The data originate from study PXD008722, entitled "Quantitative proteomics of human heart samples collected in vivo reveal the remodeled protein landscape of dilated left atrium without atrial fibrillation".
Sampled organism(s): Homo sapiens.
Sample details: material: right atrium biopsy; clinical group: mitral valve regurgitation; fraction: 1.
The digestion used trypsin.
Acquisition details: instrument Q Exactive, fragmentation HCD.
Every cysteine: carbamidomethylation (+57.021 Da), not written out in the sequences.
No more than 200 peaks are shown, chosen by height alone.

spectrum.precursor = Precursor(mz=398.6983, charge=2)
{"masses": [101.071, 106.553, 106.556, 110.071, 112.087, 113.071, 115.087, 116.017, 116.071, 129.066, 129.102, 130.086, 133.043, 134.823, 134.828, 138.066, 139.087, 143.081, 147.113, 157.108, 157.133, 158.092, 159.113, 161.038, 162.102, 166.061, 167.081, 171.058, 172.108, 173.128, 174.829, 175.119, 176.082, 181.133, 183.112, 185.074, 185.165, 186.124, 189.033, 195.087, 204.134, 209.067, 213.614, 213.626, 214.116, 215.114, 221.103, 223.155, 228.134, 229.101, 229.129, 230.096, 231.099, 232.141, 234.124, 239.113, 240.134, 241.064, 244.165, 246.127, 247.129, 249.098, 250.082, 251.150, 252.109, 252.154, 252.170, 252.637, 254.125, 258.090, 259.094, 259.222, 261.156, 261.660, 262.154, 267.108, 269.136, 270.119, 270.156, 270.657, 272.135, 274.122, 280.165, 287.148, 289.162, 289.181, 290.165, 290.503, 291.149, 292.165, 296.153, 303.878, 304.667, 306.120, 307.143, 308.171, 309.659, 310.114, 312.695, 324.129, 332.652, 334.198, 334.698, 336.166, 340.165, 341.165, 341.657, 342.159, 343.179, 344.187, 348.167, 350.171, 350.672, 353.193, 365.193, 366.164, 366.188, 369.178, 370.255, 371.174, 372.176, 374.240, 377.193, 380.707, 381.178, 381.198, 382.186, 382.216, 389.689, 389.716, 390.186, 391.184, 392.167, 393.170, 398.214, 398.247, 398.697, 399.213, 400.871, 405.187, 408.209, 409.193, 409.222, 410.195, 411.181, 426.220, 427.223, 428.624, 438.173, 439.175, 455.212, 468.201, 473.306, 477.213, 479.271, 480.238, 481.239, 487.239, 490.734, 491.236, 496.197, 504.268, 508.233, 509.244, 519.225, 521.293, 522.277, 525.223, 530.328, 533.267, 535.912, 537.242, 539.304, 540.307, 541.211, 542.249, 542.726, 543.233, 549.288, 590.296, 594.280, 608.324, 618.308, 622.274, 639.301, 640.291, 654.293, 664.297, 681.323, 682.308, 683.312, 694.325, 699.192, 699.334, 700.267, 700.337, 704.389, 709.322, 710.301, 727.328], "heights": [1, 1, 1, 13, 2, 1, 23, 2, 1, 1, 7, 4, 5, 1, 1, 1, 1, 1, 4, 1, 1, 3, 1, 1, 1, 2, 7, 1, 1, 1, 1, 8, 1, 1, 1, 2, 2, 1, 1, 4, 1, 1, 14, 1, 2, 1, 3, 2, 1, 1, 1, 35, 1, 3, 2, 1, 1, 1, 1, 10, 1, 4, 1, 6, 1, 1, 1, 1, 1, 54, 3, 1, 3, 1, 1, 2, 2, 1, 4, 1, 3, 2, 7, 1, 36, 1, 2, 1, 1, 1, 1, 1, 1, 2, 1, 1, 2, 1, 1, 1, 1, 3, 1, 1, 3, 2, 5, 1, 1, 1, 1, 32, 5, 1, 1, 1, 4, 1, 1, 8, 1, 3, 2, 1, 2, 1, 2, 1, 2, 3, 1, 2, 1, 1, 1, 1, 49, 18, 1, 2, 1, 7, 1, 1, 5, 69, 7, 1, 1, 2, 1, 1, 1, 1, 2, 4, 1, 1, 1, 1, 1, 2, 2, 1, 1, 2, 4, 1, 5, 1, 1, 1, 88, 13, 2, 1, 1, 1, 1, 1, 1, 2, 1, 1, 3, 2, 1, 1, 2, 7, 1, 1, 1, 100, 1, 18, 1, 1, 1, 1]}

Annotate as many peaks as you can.
y1+ +R	175.119
y2+ +G	232.141
y3+ +G	289.162
y4+ +H	426.220
y4++	213.614
y5+ +L	539.304
y5++	270.156
y6+ +C	699.334
y6++	350.171
b2+ +PC	258.090
b3+ +L	371.174
b4+ +H	508.233
b6+ +GG	622.274
y1-H2O+	157.108
y1-NH3+	158.092
y2-NH3+	215.114
y3-NH3+	272.135
y4-H2O+	408.209
y4-NH3+	409.193
y5-NH3+	522.277
y6-NH3+	682.308
y6-NH3++	341.657
b5-H2O++	274.122
a2+	230.096
a3+	343.179
a4+	480.238
a6+	594.280
prec-H2O++	389.689
prec-NH3++	390.186
prec++	398.697
internal-HG	195.087
internal-LH-CO	223.155
internal-LH	251.150
internal-HGG	252.109
internal-LHG	308.171
internal-LHGG	365.193
internal-CLH	411.181
internal-CLHG	468.201
H immonium	110.071
R-NH3 immonium	112.087
C(cam) immonium	133.043
y4++ isotope	214.116
a2+ isotope	231.099
internal-LH isotope	252.154
b2+ isotope	259.094
y5++ isotope	270.657
y3+ isotope	290.165
y6-NH3++ isotope	342.159
y6++ isotope	350.672
b3+ isotope	372.176
y4-NH3+ isotope	410.195
y4+ isotope	427.223
a4+ isotope	481.239
y5+ isotope	540.307
y6-NH3+ isotope	683.312
y6+ isotope	700.337

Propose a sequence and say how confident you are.
1. PCLHGGR (near certain, 99%)

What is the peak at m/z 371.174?
The m/z 371.174 peak is b3+, meaning the first 3 residues (PCL), charge 1+.

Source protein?
Coagulation factor XII (F12, P00748), residues 182 to 188.